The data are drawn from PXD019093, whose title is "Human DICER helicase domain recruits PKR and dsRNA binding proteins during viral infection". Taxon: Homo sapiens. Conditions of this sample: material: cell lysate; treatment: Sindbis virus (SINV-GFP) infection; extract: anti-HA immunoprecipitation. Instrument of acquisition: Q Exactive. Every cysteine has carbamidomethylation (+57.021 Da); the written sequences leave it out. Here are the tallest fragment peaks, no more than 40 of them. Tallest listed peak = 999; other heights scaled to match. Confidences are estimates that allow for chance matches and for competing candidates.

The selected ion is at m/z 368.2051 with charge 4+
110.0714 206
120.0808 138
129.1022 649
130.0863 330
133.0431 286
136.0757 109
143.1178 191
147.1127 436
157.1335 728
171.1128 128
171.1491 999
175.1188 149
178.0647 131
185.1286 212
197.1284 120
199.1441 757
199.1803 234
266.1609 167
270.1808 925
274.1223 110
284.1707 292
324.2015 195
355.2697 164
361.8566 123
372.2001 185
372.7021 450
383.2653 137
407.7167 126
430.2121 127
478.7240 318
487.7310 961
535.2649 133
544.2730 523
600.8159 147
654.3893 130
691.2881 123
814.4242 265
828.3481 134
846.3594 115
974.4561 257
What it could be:
  VVALICCEKLHK - very strong, 99%
Calculated mass: 1468.7894 Da; Precursor mass error: +1.3 ppm; Matched intensity: 80%; Species: Homo sapiens; Residues the ladder does not order: E8-L10
Fragment ions:
mz,ion
110.0714,immonium H
129.1022,y1-H2O+
130.0863,y1-NH3+
133.0431,immonium C(cam)
143.1178,int(VA-CO)
147.1127,y1+
157.1335,int(AL-CO)
171.1128,int(VA)
171.1491,a2+
185.1286,int(AL)
199.1441,b2+
266.1609,y2-H2O+
270.1808,b3+
274.1223,int(IC)
284.1707,y2+
355.2697,a4+
383.2653,b4+
407.7167,y6++
478.7240,y7-H2O++
487.7310,y7++
535.2649,y8-H2O++
544.2730,y8++
600.8159,y9++
654.3893,y5+
814.4242,y6+
974.4561,y7+